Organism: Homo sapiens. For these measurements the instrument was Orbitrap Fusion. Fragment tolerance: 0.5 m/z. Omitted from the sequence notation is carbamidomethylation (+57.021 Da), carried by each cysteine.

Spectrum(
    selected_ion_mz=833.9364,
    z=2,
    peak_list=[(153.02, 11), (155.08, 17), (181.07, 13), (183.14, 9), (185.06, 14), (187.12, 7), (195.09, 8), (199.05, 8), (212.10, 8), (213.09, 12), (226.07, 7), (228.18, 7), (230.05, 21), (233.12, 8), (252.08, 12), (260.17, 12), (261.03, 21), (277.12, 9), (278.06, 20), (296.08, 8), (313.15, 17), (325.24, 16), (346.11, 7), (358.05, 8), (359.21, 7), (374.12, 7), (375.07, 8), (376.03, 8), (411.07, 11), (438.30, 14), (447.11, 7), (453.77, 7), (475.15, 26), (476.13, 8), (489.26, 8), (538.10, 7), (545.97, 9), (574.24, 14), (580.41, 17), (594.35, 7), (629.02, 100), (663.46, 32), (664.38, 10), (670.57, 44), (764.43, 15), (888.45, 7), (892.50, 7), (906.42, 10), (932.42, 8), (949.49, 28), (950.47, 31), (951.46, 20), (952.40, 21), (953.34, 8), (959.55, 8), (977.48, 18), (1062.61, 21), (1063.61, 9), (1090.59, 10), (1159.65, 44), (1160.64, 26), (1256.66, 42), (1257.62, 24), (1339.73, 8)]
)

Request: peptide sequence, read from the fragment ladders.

A neutral mass of 1665.858 Da follows from the precursor at m/z 833.9364 with charge 2+.

y series, read from the C-terminus, beginning at water plus a proton (19.018):
y(n) 155.08: +136.06 = an unresolved gap
y(n) 325.24: +170.16 = a mass that would fit A + V, or G + L/I
y(n) 438.30: +113.06 = L/I
y(n) 663.46: +225.16 = a mass that would fit K/Q + P
y(n) 764.43: +100.97 = T
y(n) 892.50: +128.07 = K/Q
y(n) 949.49: +56.99 = G
y(n) 1062.61: +113.12 = L/I
y(n) 1159.65: +97.04 = P
y(n) 1256.66: +97.01 = P
From the end of the y ladder to the whole peptide (MH+): 410.21 = an unresolved gap

b series, N-terminal end first, starting from the mass of a proton (1.007):
b2 230.05: +229.04 = a mass that would fit D + N, or K/Q + T
b(n) 411.07: +181.02 = an unresolved gap

These steps get as far as {229.04}{181.02}PPLG(K/Q)T{225.16}L{170.16}{136.06}, leaving the gaps open. Mass does not tell L from I, so L stands for either.

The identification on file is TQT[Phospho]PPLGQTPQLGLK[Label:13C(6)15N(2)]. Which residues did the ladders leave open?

- TQ: calculated 229.106, observed 229.04
- T[Phospho]: calculated 181.014, observed 181.02
- PQ: calculated 225.111, observed 225.16
- GL: calculated 170.106, observed 170.16
- K[Label:13C(6)15N(2)]: calculated 136.109, observed 136.06
Calculated mass 1665.858 Da; observed 1665.858 Da.

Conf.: very strong
Peaks accounted for:
155.08  y1
325.24  y3
438.30  y4
663.46  y6
764.43  y7
892.50  y8
949.49  y9
475.15  y9 2+
1062.61  y10
1159.65  y11
580.41  y11 2+
1256.66  y12
629.02  y12 2+
230.05  b2
411.07  b3
1339.73  y13-H3PO4
670.57  y13-H3PO4 2+
212.10  b2-H2O
213.09  b2-NH3
313.15  b3-H3PO4
906.42  b9-H3PO4
664.38  y6 M+1
1063.61  y10 M+1
1160.64  y11 M+1
1257.62  y12 M+1